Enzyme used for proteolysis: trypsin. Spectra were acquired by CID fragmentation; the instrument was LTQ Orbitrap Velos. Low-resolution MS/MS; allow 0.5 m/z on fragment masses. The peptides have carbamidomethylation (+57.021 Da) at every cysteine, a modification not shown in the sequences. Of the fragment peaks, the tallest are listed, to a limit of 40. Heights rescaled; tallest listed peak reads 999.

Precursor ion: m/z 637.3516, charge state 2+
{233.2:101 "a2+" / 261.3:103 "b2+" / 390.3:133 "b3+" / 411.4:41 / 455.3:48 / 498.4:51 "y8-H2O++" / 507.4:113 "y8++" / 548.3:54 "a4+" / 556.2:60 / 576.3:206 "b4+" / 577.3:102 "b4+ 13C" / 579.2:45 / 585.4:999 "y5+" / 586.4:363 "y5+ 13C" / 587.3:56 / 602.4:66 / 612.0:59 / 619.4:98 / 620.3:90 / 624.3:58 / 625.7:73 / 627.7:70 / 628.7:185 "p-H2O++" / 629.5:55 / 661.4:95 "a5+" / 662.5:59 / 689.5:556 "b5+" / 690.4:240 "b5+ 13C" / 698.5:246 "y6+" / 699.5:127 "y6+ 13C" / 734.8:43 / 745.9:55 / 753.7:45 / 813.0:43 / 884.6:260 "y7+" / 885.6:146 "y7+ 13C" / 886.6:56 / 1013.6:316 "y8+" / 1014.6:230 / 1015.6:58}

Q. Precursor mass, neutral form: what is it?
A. 1272.689 Da, i.e. (m/z − 1.00728) × 2.

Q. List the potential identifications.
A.
1) FIEWIPNNIK (prob. 0.99)

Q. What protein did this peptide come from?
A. Tubulin beta chain (LINF_080017700, A0A6L0WTB9), residues 341 to 350 (not unique: other genes encoding it, 5).

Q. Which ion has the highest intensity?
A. m/z 585.4: y5+, the last 5 residues (PNNIK), charge 1+.

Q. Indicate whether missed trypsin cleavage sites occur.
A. It has none.

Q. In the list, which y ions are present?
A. y5, y6, y7 and y8.